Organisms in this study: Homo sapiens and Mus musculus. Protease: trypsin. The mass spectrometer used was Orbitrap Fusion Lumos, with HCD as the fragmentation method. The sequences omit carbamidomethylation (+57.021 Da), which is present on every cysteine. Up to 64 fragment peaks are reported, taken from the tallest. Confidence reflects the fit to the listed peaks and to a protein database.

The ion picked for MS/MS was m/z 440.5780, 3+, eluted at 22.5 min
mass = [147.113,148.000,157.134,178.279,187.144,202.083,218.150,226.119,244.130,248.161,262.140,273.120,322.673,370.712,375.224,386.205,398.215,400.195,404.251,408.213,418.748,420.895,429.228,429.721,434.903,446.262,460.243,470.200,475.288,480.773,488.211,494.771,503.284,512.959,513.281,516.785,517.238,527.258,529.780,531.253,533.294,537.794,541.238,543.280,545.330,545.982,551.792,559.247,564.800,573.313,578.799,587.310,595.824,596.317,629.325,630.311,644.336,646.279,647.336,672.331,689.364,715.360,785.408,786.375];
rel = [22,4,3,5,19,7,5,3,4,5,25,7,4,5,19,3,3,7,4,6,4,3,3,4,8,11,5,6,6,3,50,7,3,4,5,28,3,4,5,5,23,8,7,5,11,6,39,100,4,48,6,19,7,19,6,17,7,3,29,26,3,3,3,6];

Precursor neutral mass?
1318.712 Da, the result of (m/z minus 1.00728) times 3.

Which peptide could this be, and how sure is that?
RGEGLARFTNAK
Estimated confidence: 0.99

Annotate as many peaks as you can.
y(1) 147.113, y(2) 218.150, b(7)(2+) 370.712, b(4) 400.195, prec-17(3+) 434.903, b(9)(2+) 494.771, b(5) 513.281, b(10)-17(2+) 543.280, b(10)(2+) 551.792, y(11)-18(2+) 573.313, b(11)-17(2+) 578.799, b(11)(2+) 587.310
Probably co-isolated: ERSDALNSAIDK (3+, m/z 440.22): y(2) 262.140, y(3) 375.224, y(4) 446.262, b(4) 488.211, y(5) 533.294, b(5) 559.247, y(6) 647.336, b(6) 672.331, b(7) 786.375